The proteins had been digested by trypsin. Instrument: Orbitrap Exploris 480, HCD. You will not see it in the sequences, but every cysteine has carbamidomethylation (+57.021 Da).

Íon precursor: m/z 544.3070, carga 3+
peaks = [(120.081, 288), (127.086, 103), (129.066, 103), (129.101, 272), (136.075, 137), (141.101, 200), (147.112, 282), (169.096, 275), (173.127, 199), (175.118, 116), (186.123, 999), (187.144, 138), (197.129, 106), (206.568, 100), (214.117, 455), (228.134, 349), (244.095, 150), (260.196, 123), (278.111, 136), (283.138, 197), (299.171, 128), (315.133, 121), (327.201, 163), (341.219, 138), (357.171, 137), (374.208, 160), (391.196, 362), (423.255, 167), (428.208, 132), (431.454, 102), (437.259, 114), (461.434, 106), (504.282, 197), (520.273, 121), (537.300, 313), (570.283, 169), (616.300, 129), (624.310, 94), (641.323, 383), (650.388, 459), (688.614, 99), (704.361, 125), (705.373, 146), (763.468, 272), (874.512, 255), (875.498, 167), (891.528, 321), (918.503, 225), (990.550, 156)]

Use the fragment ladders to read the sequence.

From precursor m/z 544.3070 and charge 3+, the neutral mass comes to 1629.899 Da.

We read the y series from the C-terminus, starting from water plus a proton (19.018):
y1 147.112: +128.094 = K
y2 260.196: +113.084 = L/I
y3 423.255: +163.059 = Y
y4 537.300: +114.045 = N
y5 650.388: +113.088 = L/I
y6 763.468: +113.080 = L/I
y7 891.528: +128.060 = Q
How far from the last y ion to MH+? 739.38 = a gap, left open

b ions read from the N-terminal end; the starting point is a proton (1.007):
b2 214.117: +213.110 = a mass that would fit G + R, or N + V
b3 327.201: +113.084 = L/I
b5 570.283: +243.082 = a mass that would fit D + Q, or E + N, or G + W
b6 641.323: +71.040 = A

Across the two ladders, b 641.323 to the complement of y 891.528: 99.06 = V

Reading, N- to C-terminus: [213.110 Da]L[243.082 Da]AVQLLNYLK (unresolved stretches are given as masses). L stands for leucine or isoleucine, which have the same mass.

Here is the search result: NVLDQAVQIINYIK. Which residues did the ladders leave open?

213.110: NV, 213.111 by calculation
243.082: DQ, 243.086 by calculation
Its calculated mass is 1629.909 Da, and the precursor gives 1629.899.

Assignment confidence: almost certain
Fragment matches:
  186.123 a2
  650.388 y5
  214.117 b2
  641.323 b6
  391.196 int INY
  228.134 int VQ
  891.528 y7
  537.300 y4
  147.112 y1
  763.468 y6
  129.101 y1-18
  504.282 int IINY
  570.283 b5
  423.255 y3
  327.201 b3
  341.219 int VQI
  136.075 imm. Y
  278.111 int NY
  428.208 int LDQA
  299.171 int QAV
  260.196 y2
  520.273 y4-17